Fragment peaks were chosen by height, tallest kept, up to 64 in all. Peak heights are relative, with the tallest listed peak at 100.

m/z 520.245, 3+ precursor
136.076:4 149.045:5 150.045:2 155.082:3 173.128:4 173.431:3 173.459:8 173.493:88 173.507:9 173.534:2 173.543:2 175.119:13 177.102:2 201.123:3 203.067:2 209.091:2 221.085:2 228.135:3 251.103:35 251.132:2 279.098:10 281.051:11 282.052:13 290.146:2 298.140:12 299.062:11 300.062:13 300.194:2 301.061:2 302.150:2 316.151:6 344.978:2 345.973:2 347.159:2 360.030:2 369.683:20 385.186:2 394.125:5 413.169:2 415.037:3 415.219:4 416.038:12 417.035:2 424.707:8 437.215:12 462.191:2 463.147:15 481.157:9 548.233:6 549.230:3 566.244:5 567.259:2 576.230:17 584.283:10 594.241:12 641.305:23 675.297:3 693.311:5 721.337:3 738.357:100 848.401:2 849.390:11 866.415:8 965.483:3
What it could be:
1. DYDSLVQPGFFDR (prob. 99%)
PTMs: none | Formula: C71H99N17O23 | Matched intensity: 64%
Explained peaks: 136.076: immonium Y | 155.082: internal-PG | 173.128: internal-SL-CO | 175.119: y1 | 201.123: internal-SL | 203.067: internal-DS | 228.135: internal-VQ | 251.103: a2 | 279.098: b2 | 290.146: y2 | 298.140: internal-DSL-H2O | 300.194: internal-SLV | 302.150: internal-PGF | 316.151: internal-DSL | 369.683: y6++ | 394.125: b3 | 415.219: internal-DSLV | 424.707: y7-H2O++ | 437.215: y3 | 463.147: b4-H2O | 481.157: b4 | 566.244: a5 | 567.259: y4-NH3 | 576.230: b5-H2O | 584.283: y4 | 594.241: b5 | 641.305: y5 | 675.297: b6-H2O | 693.311: b6 | 721.337: y6-NH3 | 738.357: y6 | 848.401: y7-H2O | 849.390: y7-NH3 | 866.415: y7 | 965.483: y8

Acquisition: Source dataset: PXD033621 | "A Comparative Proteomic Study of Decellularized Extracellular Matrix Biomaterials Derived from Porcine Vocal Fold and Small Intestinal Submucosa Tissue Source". Sample source (organism): Sus scrofa. Experimental condition: material: small intestinal submucosa; treatment: decellularized (commercial). Cleavage enzyme: trypsin. Acquisition was done on Orbitrap Fusion.